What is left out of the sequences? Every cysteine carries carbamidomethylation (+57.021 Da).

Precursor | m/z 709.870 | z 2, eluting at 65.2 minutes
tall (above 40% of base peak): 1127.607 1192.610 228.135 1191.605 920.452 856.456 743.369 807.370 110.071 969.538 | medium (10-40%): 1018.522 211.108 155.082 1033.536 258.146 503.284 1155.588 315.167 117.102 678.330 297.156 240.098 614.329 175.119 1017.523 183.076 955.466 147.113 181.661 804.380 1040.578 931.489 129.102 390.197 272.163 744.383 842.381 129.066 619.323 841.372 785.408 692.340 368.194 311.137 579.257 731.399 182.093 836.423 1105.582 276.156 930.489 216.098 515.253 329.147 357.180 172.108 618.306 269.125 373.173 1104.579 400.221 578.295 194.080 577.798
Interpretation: VQSALLEVM[Oxidation]QER (0.99)
Modified residues: oxidation on M9; Chemical formula: C59H103N17O21S; Theoretical neutral mass: 1417.7235 Da; Intensity explained: 53%; Cleavages seen: 8 of 11; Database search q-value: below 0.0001; Taxon: Mycobacterium tuberculosis; Stretches of unproven order: V1-Q2, M9-E11
Peak labels:
1127.607 y(10)-CH4SO
1192.610 y(10) isotope
228.135 b(2)
1191.605 y(10)
920.452 y(7)
856.456 y(7)-CH4SO
743.369 y(6)-CH4SO
807.370 y(6)
969.538 y(8)-CH4SO
211.108 b(2)-NH3
1033.536 y(8)
315.167 b(3)
678.330 y(5)
297.156 b(3)-H2O
614.329 y(5)-CH4SO
175.119 y(1)
1040.578 y(9)-CH4SO
272.163 internal SAL
368.194 b(4)-H2O
579.257 y(4)
1105.582 y(9) isotope
1104.579 y(9)
400.221 internal QSAL
Looks chimeric with: QAEQTTEALHSAQLDLNEK (3+), giving y(1) 147.113, y(2) 276.156, b(3) 329.147, y(3) 390.197, y(4) 503.284, y(5) 618.306, y(6) 731.399, y(8) 930.489, y(9) 1017.523

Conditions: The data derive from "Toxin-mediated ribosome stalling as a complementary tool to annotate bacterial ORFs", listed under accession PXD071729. Organism(s): Mycobacterium tuberculosis H37Rv. The proteins had been digested by trypsin. The mass spectrometer was Orbitrap Eclipse.